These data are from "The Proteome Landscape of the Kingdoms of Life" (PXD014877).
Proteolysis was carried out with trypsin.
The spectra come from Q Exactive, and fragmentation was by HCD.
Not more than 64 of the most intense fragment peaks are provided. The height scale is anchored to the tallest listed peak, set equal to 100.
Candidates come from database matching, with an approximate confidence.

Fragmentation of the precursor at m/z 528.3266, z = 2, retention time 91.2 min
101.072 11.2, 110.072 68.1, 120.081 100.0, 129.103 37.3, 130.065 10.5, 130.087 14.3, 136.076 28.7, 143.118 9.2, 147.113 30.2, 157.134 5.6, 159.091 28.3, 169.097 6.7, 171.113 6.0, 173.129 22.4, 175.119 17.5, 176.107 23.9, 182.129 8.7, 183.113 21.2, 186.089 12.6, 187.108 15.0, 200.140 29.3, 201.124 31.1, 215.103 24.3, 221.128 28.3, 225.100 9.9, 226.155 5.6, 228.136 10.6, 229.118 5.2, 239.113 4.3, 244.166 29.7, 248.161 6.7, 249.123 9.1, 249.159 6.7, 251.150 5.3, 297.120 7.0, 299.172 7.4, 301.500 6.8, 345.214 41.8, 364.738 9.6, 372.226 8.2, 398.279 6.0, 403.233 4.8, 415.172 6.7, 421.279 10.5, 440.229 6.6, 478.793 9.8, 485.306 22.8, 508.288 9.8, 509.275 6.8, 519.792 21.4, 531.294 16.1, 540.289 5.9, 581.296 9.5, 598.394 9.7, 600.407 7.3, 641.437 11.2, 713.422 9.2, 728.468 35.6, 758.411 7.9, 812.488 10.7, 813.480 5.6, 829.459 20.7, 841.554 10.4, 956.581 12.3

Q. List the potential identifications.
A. VDISGVKIPK
Assignment confidence: very strong, 99%

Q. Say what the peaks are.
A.
  147.11 y1
  244.17 y2
  641.44 y6
  728.47 y7
  364.74 y7^2+
  841.55 y8
  421.28 y8^2+
  956.58 y9
  478.79 y9^2+
  215.10 b2
  812.49 b8
  129.10 y1-H2O
  130.09 y1-NH3
  226.16 y2-H2O
  187.11 a2
  372.23 int. SGVK
  398.28 int. GVKI

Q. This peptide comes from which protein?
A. 60S ribosomal protein L6 (Q8UWG7, Gallus gallus), residues 211 to 220 (other genes whose proteins hold it: 1).

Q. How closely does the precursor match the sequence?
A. The calculated m/z is 528.3266, so the error is 0.0 ppm.

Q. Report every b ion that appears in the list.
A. b2 and b8.